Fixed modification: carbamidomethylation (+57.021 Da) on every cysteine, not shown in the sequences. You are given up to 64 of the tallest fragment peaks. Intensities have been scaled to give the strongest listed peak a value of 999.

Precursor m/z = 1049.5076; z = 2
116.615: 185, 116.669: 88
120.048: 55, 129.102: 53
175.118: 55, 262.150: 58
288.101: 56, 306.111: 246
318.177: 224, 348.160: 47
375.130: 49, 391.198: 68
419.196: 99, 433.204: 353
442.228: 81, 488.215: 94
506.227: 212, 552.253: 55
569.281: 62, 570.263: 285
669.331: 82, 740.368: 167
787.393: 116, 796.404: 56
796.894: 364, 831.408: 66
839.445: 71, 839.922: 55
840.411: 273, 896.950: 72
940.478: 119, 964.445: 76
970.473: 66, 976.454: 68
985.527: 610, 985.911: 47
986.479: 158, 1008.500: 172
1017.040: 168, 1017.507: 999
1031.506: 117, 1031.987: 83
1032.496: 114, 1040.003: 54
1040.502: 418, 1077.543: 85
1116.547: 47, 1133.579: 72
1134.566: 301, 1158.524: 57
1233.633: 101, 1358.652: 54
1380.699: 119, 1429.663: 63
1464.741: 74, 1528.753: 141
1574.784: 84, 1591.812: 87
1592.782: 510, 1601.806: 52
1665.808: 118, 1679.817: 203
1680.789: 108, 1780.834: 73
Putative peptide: ASM[Oxidation]ISPDFVGHTVAVHN[Deamidated]GNK
Conf.: 99%
Modified residues: oxidation on M3 and deamidation on N17
Calculated mass: 2096.9949 Da
Precursor mass error: +2.7 ppm
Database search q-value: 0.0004
Labelled peaks: 1017.51 = p-CH4SO 2+, 1592.78 = y15, 1040.50 = p-H2O 2+, 796.89 = y15 2+, 433.20 = y4, 1134.57 = y11, 570.26 = y5, 840.41 = y16 2+, 306.11 = b3, 318.18 = y3, 506.23 = b5, 1679.82 = y16, 740.37 = y7, 1528.75 = b15, 1380.70 = y13, 940.48 = y9, 1665.81 = b16, 1233.63 = y12, 419.20 = b4, 488.22 = b5-H2O, 1077.54 = y10, 1574.78 = y15-H2O, 669.33 = y6, 442.23 = b5-CH4SO, 964.45 = b9, 1464.74 = b15-CH4SO, 1780.83 = b17, 896.95 = y17 2+, 839.45 = y8, 391.20 = a4, 976.45 = b19 2+, 831.41 = y16-H2O 2+, 970.47 = y18 2+, 1158.52 = b11, 288.10 = b3-H2O, 1358.65 = b13, 129.10 = y1-H2O, 1601.81 = b16-CH4SO, 348.16 = int. SM[Oxidation]I, 1116.55 = y11-H2O

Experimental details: Digestion: trypsin. How were the spectra acquired? On Orbitrap Exploris 480, using HCD.